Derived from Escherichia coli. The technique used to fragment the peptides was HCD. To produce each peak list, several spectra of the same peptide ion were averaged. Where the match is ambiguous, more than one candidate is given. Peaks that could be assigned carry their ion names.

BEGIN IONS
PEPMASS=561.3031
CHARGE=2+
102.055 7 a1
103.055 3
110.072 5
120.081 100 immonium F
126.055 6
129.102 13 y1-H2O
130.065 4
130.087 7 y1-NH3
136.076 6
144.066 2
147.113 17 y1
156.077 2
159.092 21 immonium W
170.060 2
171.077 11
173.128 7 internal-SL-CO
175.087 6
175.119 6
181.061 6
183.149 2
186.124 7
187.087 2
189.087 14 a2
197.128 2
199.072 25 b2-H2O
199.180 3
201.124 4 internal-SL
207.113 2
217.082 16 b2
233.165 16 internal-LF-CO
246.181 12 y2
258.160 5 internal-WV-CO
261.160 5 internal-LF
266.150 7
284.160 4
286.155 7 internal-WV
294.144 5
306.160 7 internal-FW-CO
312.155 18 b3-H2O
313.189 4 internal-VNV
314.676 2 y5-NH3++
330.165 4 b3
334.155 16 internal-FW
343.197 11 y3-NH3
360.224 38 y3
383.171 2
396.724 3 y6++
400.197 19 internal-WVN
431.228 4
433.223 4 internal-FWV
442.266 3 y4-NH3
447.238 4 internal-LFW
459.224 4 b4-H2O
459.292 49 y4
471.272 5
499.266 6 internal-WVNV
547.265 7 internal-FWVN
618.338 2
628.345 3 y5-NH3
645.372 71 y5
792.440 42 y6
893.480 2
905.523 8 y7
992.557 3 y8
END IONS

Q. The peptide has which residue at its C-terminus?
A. The residue is lysine (K).

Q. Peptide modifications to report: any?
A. No, none to report.

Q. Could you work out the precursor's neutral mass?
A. The m/z less the proton mass (1.00728), all multiplied by 2, is 1120.592 Da.

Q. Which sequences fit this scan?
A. ESLFWVNVK
Confidence in the match: 0.99
Lower-ranked matches: -

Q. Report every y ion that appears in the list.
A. y1, y2, y3, y4, y5, y6, y7 and y8.

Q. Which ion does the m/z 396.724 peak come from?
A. At m/z 396.724 the ion is y6++, which denotes the last 6 residues (FWVNVK), charge 2+.

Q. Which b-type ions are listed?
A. b2 and b3.